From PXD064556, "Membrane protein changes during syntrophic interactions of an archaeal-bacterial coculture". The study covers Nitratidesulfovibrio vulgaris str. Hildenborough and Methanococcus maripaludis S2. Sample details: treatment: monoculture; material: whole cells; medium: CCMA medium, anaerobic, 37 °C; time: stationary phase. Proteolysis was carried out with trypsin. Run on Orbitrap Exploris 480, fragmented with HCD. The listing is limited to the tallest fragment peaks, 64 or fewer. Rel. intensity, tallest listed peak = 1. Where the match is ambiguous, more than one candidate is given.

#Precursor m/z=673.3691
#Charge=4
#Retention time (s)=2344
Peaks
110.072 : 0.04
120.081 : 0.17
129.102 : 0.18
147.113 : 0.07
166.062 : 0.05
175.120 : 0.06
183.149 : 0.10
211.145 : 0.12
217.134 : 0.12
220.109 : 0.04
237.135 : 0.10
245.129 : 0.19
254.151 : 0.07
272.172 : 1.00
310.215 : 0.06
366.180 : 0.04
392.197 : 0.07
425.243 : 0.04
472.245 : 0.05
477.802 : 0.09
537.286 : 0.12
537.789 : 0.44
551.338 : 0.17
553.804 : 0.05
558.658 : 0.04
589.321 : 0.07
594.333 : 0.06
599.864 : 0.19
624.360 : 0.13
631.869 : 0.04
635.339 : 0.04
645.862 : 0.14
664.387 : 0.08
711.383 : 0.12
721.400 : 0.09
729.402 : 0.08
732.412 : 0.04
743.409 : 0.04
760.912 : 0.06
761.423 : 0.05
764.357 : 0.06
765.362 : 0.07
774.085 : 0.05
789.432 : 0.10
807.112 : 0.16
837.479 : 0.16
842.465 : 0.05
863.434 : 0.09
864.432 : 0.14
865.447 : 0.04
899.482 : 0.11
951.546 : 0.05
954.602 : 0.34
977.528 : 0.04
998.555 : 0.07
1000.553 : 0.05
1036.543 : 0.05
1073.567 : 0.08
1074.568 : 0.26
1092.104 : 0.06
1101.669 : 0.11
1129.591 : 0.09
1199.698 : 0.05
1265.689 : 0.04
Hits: {"VHEIRKEVDAIMVGIGTVLKDDPR": 0.90}
Calculated mass: 2689.4585 Da
Error: -4.2 ppm
Intensity explained: 30%
Backbone bonds with an ion: 13 of 23
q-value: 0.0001
Protein match: UPF0292 protein MMP1348 (MMP1348, Q6LXK2)
Taxon: Methanococcus maripaludis
Stretches of unproven order: V1-H2, I4-D9, G16-T17, L19-D22
Interpreted peaks:
imm(H): 110.072
y1: 175.120
b2: 237.135
y2: 272.172
b3: 366.180
internal KEVD: 472.245
b9^2+: 553.804
b10^2+: 589.321
b11^2+: 645.862
b12^2+: 711.383
y6: 743.409
b13^2+: 760.912
b14^2+: 789.432
b22^3+: 807.112
y7: 842.465
y9: 1000.553